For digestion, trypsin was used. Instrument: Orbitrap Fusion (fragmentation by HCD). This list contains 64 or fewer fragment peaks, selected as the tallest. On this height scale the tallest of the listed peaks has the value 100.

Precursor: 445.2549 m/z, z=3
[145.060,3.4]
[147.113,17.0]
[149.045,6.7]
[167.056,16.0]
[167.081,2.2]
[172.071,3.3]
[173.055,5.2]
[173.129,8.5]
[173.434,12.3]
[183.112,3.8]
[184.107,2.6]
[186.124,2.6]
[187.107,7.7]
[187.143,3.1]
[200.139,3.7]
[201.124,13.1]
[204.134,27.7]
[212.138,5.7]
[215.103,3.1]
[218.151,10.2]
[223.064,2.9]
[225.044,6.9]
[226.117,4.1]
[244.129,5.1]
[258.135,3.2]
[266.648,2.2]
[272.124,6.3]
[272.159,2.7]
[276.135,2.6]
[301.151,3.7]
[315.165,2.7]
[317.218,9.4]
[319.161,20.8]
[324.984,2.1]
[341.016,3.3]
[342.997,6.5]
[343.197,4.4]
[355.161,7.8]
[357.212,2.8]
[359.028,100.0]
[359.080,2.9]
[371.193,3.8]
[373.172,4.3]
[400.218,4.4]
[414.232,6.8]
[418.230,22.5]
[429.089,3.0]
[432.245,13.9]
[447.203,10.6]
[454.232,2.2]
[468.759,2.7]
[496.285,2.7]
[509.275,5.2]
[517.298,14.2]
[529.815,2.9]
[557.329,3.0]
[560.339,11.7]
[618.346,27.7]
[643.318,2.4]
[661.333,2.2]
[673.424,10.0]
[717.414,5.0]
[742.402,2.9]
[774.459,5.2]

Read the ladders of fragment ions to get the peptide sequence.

The neutral mass of the precursor (m/z 445.2549, 3+) is 1332.743 Da.

y series, read from the C-terminus, beginning at water plus a proton (19.018):
y1 147.113: +128.095 = K
y2 218.151: +71.038 = A
y3 317.218: +99.067 = V
y4 432.245: +115.027 = D
y5 560.339: +128.094 = K
y6 673.424: +113.085 = L/I
y7 774.459: +101.035 = T
Between the last y ion and the whole peptide (MH+): 559.29 = an open gap

b ions: N-terminus first, starting mass one proton (1.007):
b2 276.135: +275.128 = a gap that may be F + Q, or K + M(+15.99) (this step gives no order)
b4 447.203: +171.068 = a gap that may be G + N (this step gives no order)
b6 661.333: +214.130 = a gap that may be L/I + T (this step gives no order)

Across the two ladders, b 447.203 to the complement of y 774.459: 113.10 = L/I

From these steps alone: <275.128><171.068>LTLKDVAK. L = Leu or Ile.

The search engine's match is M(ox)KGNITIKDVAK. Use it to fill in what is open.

275.128 = M(ox)K (calculated 275.130)
171.068 = GN (calculated 171.064)
The peptide's calculated mass is 1332.744 Da.

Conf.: confident
Identified fragments: 147.113 y1, 167.081 b3(2+), 200.139 y2-18, 201.124 y2-17, 212.138 b2-64, 215.103 b4-18(2+), 218.151 y2, 272.159 y5-17(2+), 276.135 b2, 317.218 y3, 343.197 int. KDV, 357.212 int. IKD, 414.232 y4-18, 432.245 y4, 447.203 b4, 496.285 b5-64, 509.275 b9(2+), 529.815 y10(2+), 560.339 y5, 643.318 b6-18, 661.333 b6, 673.424 y6, 774.459 y7